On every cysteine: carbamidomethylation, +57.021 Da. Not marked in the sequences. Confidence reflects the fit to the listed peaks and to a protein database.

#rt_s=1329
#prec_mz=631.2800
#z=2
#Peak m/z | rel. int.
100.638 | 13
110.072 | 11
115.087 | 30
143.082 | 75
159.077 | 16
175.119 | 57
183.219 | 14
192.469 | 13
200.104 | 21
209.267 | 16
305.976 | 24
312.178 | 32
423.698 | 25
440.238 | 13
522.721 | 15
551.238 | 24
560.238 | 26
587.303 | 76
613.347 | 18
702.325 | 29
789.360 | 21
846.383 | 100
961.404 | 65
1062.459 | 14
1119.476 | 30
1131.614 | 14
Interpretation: AAGTDGSDFQHR
How sure: 0.99
Elemental formula: C51H76N18O20; Theoretical neutral mass: 1260.5483 Da; Precursor error: -2.3 ppm; Matched intensity: 86%; Order not fixed by the main ion series: none
Peak labels: y7 846.383, y4 587.303, b2 143.082, y8 961.404, y1 175.119, y2 312.178, a2 115.087, y10 1119.476, y5 702.325, b7 560.238, y7 2+ 423.698, y10-H2O 2+ 551.238, y6 789.360, b3 200.104, int(GT) 159.077, y9-H2O 2+ 522.721, y9 1062.459, y3 440.238, imm. H 110.072

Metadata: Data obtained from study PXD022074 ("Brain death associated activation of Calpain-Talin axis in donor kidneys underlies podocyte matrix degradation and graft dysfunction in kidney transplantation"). The sample under study is from Homo sapiens. Sample details: run type: fraction series; material: kidney cortex biopsy, pooled; fraction: gel slice 21. Peptides were produced with trypsin as the protease. These spectra were measured on Q Exactive HF.